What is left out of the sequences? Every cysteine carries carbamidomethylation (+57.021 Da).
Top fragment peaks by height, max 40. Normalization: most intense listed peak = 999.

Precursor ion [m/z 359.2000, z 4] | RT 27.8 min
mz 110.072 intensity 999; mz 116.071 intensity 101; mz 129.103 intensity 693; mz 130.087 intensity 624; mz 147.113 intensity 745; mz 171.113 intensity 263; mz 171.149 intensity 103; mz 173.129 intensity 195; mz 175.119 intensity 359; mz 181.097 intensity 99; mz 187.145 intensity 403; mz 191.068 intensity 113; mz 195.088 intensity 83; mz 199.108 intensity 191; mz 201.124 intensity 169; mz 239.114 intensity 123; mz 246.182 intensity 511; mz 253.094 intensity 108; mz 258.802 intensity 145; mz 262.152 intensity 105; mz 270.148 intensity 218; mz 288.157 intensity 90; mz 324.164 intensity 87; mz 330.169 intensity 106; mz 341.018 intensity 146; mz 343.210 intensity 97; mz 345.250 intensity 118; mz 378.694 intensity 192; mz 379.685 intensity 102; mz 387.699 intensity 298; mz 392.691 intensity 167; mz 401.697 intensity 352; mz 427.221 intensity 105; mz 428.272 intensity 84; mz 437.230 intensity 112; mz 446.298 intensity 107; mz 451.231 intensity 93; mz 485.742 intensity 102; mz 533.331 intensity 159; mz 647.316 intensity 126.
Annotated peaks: 110.072 [imm(H)], 129.103 [y1-H2O], 130.087 [y1-NH3], 147.113 [y1], 171.113 [a2], 173.129 [y3 2+], 181.097 [b2-H2O], 199.108 [b2], 201.124 [int TV], 239.114 [int HT], 246.182 [y2], 253.094 [int DH], 270.148 [int VST-H2O], 288.157 [int VST], 324.164 [b6-H2O 2+], 330.169 [b9 3+], 345.250 [y3], 392.691 [b7-H2O 2+], 401.697 [b7 2+], 427.221 [b4], 446.298 [y4], 451.231 [b8 2+], 485.742 [b9-H2O 2+], 533.331 [y5], 647.316 [b6-H2O]
Suggested sequence: PTLDHTHVSTVVK (prob. 0.99)
Mods: none | Monoisotopic mass: 1432.7674 Da | Precursor mass error: +2.4 ppm | Measured neutral mass: 1432.771 Da

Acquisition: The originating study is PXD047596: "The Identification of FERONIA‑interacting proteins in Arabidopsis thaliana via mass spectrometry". Sample organism: Arabidopsis thaliana. Protease: trypsin. Acquired on Q Exactive HF-X with HCD.